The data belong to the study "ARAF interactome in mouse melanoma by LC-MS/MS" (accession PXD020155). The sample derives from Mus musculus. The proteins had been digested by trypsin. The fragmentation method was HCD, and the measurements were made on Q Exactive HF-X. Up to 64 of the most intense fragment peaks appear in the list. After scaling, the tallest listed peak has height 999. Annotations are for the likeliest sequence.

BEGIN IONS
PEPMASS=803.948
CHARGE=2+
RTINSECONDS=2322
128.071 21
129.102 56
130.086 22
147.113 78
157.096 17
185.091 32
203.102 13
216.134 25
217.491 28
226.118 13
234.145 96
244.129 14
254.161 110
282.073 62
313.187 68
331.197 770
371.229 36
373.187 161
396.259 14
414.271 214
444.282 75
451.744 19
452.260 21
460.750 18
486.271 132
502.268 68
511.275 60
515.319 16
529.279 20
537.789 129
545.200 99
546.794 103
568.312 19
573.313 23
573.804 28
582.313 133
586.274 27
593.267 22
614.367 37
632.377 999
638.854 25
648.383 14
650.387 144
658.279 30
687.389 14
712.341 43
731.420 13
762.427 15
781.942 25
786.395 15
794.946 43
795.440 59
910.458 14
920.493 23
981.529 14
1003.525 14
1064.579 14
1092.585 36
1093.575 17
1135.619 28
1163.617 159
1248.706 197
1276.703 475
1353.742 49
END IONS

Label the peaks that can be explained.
[(147.113, "y1 +K"), (234.145, "y2 +S"), (331.197, "y3 +P"), (444.282, "y4 +L"), (515.319, "y5 +A"), (1353.742, "y14"), (254.161, "b2 +PR"), (452.260, "b4 +PT"), (648.383, "b6 +PV"), (762.427, "b7 +N"), (920.493, "b9 +SA"), (460.750, "b9(2+)"), (511.275, "b10(2+) +T"), (1092.585, "b11 +A"), (546.794, "b11(2+)"), (1163.617, "b12 +A"), (582.313, "b12(2+)"), (1276.703, "b13 +L"), (638.854, "b13(2+)"), (129.102, "y1-18"), (130.086, "y1-17"), (216.134, "y2-18"), (313.187, "y3-18"), (451.744, "b9-18(2+)"), (1003.525, "b10-18"), (502.268, "b10-18(2+)"), (537.789, "b11-18(2+)"), (573.313, "b12-18(2+)"), (573.804, "b12-17(2+)"), (1064.579, "a11"), (1135.619, "a12"), (1248.706, "a13"), (794.946, "precursor-18(2+)"), (795.440, "precursor-17(2+)"), (157.096, "internal-PS-28"), (185.091, "internal-PS"), (226.118, "internal-ATA-18"), (244.129, "internal-ATA")]

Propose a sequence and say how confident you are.
1. PRPTPVNSATAALPSK, 99%

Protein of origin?
Treacle protein (Tcof1, O08784), residues 105 to 120.

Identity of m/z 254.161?
For m/z 254.161, the assignment is b2: the first 2 residues (PR), charge 1+.

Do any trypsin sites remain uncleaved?
Missed sites: 0.

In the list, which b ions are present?
b2, b4, b6, b7, b9, b10, b11, b12 and b13.